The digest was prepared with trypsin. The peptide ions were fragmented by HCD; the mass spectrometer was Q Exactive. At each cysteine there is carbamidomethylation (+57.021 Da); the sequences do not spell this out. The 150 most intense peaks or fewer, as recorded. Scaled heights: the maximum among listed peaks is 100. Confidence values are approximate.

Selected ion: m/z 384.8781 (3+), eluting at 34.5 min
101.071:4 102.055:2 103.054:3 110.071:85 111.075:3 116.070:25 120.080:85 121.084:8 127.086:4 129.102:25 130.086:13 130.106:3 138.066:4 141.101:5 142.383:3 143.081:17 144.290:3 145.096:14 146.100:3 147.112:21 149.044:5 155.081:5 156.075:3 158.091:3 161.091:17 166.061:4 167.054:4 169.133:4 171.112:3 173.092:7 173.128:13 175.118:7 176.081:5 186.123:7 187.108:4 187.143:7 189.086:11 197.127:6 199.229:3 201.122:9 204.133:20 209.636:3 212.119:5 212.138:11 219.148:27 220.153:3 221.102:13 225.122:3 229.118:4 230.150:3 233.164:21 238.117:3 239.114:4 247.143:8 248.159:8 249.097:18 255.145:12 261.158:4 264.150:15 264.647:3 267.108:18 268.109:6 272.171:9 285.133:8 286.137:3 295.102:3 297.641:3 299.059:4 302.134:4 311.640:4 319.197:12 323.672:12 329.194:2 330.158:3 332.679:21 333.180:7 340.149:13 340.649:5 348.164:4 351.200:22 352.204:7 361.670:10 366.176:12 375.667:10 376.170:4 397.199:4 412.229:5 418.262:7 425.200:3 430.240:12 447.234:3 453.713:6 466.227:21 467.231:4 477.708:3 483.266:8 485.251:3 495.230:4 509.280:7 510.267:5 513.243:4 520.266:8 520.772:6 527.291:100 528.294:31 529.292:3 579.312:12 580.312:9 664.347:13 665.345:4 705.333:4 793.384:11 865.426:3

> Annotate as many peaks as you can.
imm E	102.055
imm H	110.071
imm H 13C	111.075
imm F	120.080
imm F 13C	121.084
internal PG-CO	127.086
internal PG	155.081
y1-NH3	158.091
y1	175.118
internal VE-CO	201.122
internal FV-CO	219.148
internal FV-CO 13C	220.153
internal VE	229.118
a2	233.164
internal EH-CO	239.114
internal FV	247.143
internal EH-H2O	249.097
y2-NH3	255.145
b2	261.158
y5++	264.150
internal EH	267.108
internal EH 13C	268.109
y2	272.171
y6-H2O++	323.672
y6++	332.679
y6++ 13C	333.180
internal VEH-H2O	348.164
internal VEH	366.176
y7++	397.199
y4-H2O	412.229
y4	430.240
y5-H2O	509.280
y5-NH3	510.267
internal FVEH	513.243
y9++	520.266
y9++ 13C	520.772
y5	527.291
y5 13C	528.294
y6	664.347
y6 13C	665.345
y7	793.384

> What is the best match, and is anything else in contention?
1. IFVEHPGTPR	99%